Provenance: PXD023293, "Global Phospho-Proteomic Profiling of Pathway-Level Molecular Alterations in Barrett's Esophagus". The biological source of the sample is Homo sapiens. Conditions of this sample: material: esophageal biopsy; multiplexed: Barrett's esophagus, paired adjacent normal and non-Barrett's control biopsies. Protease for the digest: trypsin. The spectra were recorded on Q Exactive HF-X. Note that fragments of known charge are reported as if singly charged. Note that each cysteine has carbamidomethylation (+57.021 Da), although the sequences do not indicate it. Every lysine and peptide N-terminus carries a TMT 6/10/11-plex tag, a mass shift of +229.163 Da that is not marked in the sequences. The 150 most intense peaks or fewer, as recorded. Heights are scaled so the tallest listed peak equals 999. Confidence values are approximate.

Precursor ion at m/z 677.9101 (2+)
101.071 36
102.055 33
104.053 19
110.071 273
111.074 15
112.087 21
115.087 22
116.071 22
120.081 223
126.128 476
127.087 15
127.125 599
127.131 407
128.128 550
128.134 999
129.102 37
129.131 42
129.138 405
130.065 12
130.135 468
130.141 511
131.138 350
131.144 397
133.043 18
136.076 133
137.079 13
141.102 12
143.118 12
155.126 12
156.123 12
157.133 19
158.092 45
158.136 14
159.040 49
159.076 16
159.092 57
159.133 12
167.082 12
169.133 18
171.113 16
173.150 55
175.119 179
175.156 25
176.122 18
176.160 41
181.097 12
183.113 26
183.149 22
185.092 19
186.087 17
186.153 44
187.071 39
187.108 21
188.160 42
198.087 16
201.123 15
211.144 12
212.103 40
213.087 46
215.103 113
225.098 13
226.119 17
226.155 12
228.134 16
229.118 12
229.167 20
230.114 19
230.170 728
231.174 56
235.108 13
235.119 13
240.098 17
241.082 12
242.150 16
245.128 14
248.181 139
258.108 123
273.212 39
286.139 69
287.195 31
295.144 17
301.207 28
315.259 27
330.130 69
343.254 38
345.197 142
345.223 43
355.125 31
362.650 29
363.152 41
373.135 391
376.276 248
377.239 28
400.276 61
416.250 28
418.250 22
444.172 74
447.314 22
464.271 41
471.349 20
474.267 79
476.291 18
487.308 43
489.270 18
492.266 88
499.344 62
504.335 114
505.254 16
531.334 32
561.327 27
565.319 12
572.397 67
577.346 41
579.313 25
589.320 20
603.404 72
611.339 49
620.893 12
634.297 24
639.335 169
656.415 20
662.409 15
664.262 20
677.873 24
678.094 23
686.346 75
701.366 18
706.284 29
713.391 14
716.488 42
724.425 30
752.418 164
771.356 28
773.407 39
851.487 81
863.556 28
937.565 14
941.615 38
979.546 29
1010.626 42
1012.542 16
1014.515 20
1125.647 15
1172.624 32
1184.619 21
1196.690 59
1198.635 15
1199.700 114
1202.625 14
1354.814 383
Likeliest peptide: DFFLVQK [confident]
Calculated mass: 1353.8062 Da
Mass error: -0.4 ppm
Backbone bonds with an ion: 6 of 6
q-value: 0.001
From protein: Mitotic deacetylase-associated SANT domain protein (MIDEAS, Q6PJG2)
Residues: 851-857
Organism: Homo sapiens
Residues the ladder does not order: none
Annotated peaks:
y1	376.276
y2	504.335
y3	603.404
y4	716.488
y5	863.556
y6	1010.626
b1	345.197
b2	492.266
b3	639.335
b4	752.418
b5	851.487
b6	979.546
y2-17	487.308
a2	464.271
a3	611.339
a4	724.425
precursor	1354.814
imm Q	101.071
imm F	120.081
tag ion	230.170
reporter ion	126.128
reporter ion	127.125
reporter ion	127.131
reporter ion	128.128
reporter ion	128.134
reporter ion	129.131
reporter ion	129.138
reporter ion	130.135
reporter ion	130.141
reporter ion	131.138
reporter ion	131.144
tag ion iso1	231.174